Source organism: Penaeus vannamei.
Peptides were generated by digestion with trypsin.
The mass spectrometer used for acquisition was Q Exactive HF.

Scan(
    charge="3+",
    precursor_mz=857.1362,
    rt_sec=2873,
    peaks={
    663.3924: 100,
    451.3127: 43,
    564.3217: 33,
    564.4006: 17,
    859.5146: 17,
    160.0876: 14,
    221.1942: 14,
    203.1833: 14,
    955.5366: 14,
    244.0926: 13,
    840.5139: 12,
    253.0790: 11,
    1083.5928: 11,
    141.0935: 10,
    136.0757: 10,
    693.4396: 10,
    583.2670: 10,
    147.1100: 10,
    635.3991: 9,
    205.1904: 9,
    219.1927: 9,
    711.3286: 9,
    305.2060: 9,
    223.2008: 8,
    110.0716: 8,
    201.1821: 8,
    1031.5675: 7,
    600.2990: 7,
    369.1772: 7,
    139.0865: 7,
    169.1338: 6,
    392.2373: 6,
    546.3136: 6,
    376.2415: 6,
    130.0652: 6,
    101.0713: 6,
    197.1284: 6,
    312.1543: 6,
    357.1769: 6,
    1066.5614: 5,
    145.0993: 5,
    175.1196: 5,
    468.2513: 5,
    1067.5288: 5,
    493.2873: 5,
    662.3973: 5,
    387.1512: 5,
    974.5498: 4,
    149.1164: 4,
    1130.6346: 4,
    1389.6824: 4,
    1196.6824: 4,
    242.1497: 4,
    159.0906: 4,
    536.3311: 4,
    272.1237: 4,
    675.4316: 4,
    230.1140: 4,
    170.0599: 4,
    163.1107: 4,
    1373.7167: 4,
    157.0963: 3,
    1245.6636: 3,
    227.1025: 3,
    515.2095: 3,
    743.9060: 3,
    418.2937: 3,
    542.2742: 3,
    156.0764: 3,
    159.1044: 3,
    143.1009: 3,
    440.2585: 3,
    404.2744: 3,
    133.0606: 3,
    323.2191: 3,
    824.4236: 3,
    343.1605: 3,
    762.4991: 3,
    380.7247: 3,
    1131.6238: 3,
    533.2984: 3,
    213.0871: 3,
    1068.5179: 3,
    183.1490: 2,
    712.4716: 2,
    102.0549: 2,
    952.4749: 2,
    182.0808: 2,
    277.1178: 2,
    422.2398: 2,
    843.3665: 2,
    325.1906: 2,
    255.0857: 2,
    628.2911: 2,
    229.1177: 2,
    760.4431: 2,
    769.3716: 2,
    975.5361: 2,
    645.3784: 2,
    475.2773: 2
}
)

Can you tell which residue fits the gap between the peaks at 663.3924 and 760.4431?
Gap of 97.0507 observed, consistent with residue mass 97.0528 for proline (P).

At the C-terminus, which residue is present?
Lysine (K)

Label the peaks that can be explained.
ion	m/z
b4	663.3924
y1	451.3127
b3	564.3217
y2	564.4006
b6	859.5146
y5	955.5366
int. DQ	244.0926
y4	840.5139
y6	1083.5928
y3	693.4396
int. PVN[Deamidated]GVD	583.2670
a4	635.3991
b8	1031.5675
int. PVN[Deamidated]G	369.1772
int. VP-CO	169.1338
b1	392.2373
b3-H2O	546.3136
immonium Q	101.0713
int. VP	197.1284
int. PVN[Deamidated]	312.1543
int. DQL	357.1769
y6-NH3	1066.5614
b2	493.2873
int. N[Deamidated]GVD	387.1512
b7	974.5498
b9	1130.6346
y7	1196.6824
int. QL	242.1497
a3	536.3311
int. VN[Deamidated]G	272.1237
y3-H2O	675.4316
b11	1373.7167
int. GV	157.0963
b10	1245.6636
int. VDQ	343.1605
y6-H2O^2	533.2984
immonium E	102.0549
int. FE	277.1178
b5	760.4431
b4-H2O	645.3784
b2-H2O	475.2773

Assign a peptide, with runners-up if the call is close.
[iTRAQ8plex]-STAVPVN[Deamidated]GVDQLQDFELK[iTRAQ8plex]
Confidence: secure, 99%

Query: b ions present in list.
b1, b2, b3, b4, b5, b6, b7, b8, b9, b10 and b11.

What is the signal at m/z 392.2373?
The peak at m/z 392.2373 is assigned to b1, which represents the first residue (S), charge 1+.

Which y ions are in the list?
y1, y2, y3, y4, y5, y6 and y7.

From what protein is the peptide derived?
Putative cadherin-23-like (C7M84_004532, A0A3R7QF57), residues 170 to 187.